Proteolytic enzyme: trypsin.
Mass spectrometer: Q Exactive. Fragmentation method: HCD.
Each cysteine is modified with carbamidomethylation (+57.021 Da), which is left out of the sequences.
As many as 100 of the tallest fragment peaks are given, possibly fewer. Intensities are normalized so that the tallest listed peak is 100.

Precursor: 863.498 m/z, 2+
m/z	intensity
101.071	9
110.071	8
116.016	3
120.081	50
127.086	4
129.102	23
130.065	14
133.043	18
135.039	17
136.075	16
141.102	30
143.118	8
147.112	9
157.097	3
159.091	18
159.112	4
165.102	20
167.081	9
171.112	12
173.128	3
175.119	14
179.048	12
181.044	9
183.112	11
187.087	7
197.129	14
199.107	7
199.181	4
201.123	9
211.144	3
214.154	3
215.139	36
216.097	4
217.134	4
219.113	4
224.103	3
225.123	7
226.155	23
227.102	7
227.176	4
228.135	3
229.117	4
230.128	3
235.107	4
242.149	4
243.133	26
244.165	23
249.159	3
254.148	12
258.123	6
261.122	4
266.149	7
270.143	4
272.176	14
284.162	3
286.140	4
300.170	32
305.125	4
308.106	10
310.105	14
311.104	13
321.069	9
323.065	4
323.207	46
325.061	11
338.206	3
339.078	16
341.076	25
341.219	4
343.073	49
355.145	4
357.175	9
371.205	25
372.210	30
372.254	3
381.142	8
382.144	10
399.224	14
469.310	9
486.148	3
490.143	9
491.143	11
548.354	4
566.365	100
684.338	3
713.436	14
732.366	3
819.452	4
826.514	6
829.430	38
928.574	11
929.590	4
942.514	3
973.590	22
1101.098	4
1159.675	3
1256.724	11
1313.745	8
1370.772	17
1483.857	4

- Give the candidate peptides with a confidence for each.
  ELLGGPSVFLFPPKPK (probable); ELLGGPSVFIFPPKPK (unlikely)

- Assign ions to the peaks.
  - immonium F, 120.081
- y1-H2O, 129.102
- y1, 147.112
- a2, 215.139
- b2-H2O, 225.123
- y2-H2O, 226.155
- internal-LGG, 228.135
- b2, 243.133
- y2, 244.165
- internal-PPK, 323.207
- b3-H2O, 338.206
- internal-LLGG, 341.219
- y3, 372.254
- y4, 469.310
- y5, 566.365
- y6, 713.436
- y7, 826.514
- y8, 973.590
- y10, 1159.675
- y11, 1256.724
- y12, 1313.745
- y13, 1370.772
- y14, 1483.857

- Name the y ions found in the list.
  y1, y2, y3, y4, y5, y6, y7, y8, y10, y11, y12, y13 and y14.

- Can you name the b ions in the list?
  b2.